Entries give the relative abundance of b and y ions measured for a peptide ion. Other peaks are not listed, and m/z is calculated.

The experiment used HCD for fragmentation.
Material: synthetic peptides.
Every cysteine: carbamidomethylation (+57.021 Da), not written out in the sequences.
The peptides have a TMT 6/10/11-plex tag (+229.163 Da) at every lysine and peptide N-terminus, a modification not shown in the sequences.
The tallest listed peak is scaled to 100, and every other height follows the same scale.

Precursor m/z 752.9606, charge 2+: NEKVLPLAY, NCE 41
521.837[100] "b5++"
465.295[93] "b4++"
830.514[25] "b3"
473.256[20] "b2"
570.363[16] "b6++"
929.582[15] "b4"
626.905[14] "b7++"
344.213[10] "b1"
182.081[9] "y1"
675.408[7] "y6"
1042.666[7] "b5"
253.118[5] "y2"
463.255[5] "y4"
662.424[2] "b8++"
366.202[1] "y3"

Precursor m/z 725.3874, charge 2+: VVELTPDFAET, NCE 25
771.481[100] "b5"
983.561[29] "b7"
670.434[20] "b4"
1201.667[19] "b9"
1130.630[15] "b8"
679.293[12] "y6"
249.108[8] "y2"
557.350[7] "b3"
428.307[4] "b2"
120.066[3] "y1"
320.145[3] "y3"
329.239[3] "b1"
780.341[2] "y7"
467.214[1] "y4"

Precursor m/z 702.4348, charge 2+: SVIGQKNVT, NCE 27
642.906[100] "b8++"
593.371[32] "b7++"
875.515[28] "y6"
988.599[21] "y7"
529.355[20] "b3"
416.271[18] "b2"
536.350[14] "b6++"
317.202[11] "b1"
690.435[10] "y4"
1087.667[10] "y8"
714.435[8] "b5"
586.376[5] "b4"
818.493[4] "y5"